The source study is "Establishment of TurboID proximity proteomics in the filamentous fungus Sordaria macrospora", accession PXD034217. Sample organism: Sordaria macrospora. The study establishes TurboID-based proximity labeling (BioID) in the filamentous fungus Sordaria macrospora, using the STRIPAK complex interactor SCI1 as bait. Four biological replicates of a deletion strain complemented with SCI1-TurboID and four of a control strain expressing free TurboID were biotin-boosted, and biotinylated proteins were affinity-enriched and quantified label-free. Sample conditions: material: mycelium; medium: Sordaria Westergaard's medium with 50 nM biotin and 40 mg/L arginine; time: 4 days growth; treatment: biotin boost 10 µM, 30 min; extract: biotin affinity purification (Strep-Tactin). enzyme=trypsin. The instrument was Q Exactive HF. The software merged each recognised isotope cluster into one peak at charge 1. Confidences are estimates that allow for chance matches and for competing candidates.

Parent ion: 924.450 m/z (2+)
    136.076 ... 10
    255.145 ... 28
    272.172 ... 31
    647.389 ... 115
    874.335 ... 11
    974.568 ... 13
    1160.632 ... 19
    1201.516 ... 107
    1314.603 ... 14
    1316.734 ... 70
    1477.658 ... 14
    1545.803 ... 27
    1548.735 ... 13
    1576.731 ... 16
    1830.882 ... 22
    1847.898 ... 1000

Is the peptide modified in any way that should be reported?
The answer is yes: acetylation on the N-terminus.

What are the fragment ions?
{"p": 1847.898, "y5": 647.389, "b10": 1201.516, "y11": 1316.734, "y2": 272.172, "y2-NH3": 255.145, "y13": 1545.803, "y10": 1160.632, "b13": 1576.731, "b11": 1314.603, "b12": 1477.658, "a13": 1548.735, "y8": 974.568, "b7": 874.335, "immonium Y": 136.076}

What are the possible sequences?
[Acetyl]-MENDRGEIVDLYVPR - 99%